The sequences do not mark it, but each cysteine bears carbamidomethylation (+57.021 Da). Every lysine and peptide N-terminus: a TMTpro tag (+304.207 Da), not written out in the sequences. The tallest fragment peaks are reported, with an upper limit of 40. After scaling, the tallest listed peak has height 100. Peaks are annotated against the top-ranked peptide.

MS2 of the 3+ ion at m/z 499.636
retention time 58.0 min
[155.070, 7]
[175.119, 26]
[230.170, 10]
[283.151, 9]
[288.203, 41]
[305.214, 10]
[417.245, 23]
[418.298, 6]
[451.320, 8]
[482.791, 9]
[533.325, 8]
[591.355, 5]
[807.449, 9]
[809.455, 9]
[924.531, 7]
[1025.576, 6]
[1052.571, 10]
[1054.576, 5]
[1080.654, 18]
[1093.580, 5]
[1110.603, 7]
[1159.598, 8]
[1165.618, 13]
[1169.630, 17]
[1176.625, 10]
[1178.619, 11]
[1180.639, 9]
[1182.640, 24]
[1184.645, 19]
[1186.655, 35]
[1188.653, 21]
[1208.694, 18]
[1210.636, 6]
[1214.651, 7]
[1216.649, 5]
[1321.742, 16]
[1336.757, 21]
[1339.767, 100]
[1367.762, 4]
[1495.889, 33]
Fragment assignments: 175.119 = y1 +R | 288.203 = y2 +I | 417.245 = y3 +E | 482.791 = y5 2+ +KD | 418.298 = b1 +L | 533.325 = b2 +D | 1080.654 = b4 +KD | 305.214 = cleaved tag
Proposed peptide: LDKDEIR
Confidence in the match: 99%
Other candidates: -
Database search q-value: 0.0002
Source protein: Reticulocalbin-1 (Rcn1, Q05186)
Measured neutral mass: 1495.886 Da
Residues the ladder does not order: K3-D4

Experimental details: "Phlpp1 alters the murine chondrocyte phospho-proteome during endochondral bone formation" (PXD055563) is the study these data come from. In terms of species, the sample is from Mus musculus. The sample: material: chondrocytes; extract: phosphopeptide enriched (Fe-NTA); fraction: 03. Proteolysis: trypsin. Data were collected on Orbitrap Fusion Lumos.